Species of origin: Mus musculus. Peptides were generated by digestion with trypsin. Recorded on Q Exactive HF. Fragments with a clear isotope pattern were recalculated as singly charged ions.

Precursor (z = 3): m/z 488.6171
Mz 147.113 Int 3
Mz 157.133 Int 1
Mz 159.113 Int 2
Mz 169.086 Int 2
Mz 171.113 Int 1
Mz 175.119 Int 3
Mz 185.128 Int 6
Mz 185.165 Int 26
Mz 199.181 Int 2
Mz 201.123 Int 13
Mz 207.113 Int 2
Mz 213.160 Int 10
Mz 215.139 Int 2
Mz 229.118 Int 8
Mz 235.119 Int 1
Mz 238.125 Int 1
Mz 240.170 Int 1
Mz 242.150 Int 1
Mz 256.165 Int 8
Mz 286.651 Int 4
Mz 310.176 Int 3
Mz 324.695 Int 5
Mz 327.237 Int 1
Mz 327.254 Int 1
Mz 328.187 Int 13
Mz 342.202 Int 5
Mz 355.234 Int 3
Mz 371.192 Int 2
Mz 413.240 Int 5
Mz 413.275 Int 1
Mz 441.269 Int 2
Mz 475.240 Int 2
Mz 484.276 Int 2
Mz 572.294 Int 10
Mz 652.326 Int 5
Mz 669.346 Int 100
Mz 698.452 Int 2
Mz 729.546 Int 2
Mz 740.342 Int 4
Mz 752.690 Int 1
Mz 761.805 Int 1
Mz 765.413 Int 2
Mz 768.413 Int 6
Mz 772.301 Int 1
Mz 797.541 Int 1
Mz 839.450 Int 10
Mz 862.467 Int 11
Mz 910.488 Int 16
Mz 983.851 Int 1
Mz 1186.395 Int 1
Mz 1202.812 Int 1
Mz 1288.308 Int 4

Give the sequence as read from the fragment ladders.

The precursor appears at m/z 488.6171 with charge 3+; its neutral mass is 1462.829 Da.

y fragments, read from the C-terminus, starting with one water and one proton (19.018):
y1 175.119: +156.101 = R
y3 475.240: +300.121 = a gap consistent with H + Y, or N + W
y4 572.294: +97.054 = P
y5 669.346: +97.052 = P
y6 768.413: +99.067 = V
y7 839.450: +71.037 = A
y8 910.488: +71.038 = A
Intact peptide (MH+) less the final y ion: 553.35 = an unread stretch

b fragments, read from the N-terminus, starting with one proton (1.007):
b2 213.160: +212.153 = a gap consistent with L/I + V
b3 328.187: +115.027 = D
b4 441.269: +113.082 = L/I

Across the two ladders, b 441.269 to the complement of y 910.488: 113.09 = L/I

That gives [212.153]DLLAAVPP[300.121]R; these steps do not settle the rest. Leu and Ile weigh the same, so both are written L.

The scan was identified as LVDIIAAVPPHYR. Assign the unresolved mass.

LV accounts for the 212.153 gap (calc. 212.152).
HY accounts for the 300.121 gap (calc. 300.122).
Whole peptide: calculated 1462.830 Da, measured 1462.829.

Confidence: secure
Explained peaks:
669.346: y5
185.165: a2
910.488: y8
201.123: int DI-CO
328.187: b3
839.450: y7
572.294: y4
213.160: b2
229.118: int DI
256.165: int IAA
185.128: int IA
768.413: y6
413.240: int DIIA
342.202: int DII
286.651: y4++
310.176: b3-H2O
175.119: y1
355.234: int IAAV
441.269: b4
475.240: y3
235.119: int PH
242.150: int AAV
238.125: y3++
157.133: int IA-CO
413.275: a4
171.113: int AV